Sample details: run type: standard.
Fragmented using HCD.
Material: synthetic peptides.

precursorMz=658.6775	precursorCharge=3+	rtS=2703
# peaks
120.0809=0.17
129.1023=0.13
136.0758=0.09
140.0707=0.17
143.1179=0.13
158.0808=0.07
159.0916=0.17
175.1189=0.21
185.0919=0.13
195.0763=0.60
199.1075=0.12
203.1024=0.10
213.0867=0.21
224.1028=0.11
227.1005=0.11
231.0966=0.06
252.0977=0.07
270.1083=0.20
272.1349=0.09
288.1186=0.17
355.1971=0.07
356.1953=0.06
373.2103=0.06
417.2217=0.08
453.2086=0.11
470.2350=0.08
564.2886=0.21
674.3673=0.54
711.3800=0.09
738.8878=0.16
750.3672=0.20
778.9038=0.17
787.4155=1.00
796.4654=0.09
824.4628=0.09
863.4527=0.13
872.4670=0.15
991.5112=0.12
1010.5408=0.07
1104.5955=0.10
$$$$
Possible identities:
  ETGLPESRIQLWFQNR - 0.99
Mods: none | Molecular formula: C88H136N26O26 | Calculated monoisotopic mass: 1973.0119 Da | Error: -0.6 ppm | Order not fixed by the main ion series: E1-T2, S7-R8, Q14-N15
Ion assignments: y1 at 175.1189, y3 at 417.2217, y4 at 564.2886, y5 at 750.3672, y6 at 863.4527, y7 at 991.5112, y8 at 1104.5955, y10++ at 674.3673, y11++ at 738.8878, y12++ at 787.4155, y14++ at 872.4670, b2 at 231.0966, b3 at 288.1186, y2-NH3 at 272.1349, y12-NH3++ at 778.9038, b2-H2O at 213.0867, b3-H2O at 270.1083, a2 at 203.1024, internal-PE-CO at 199.1075, internal-PE at 227.1005, internal-PESR at 470.2350, internal-PESRIQ at 711.3800, imm(F) at 120.0809, imm(W) at 159.0916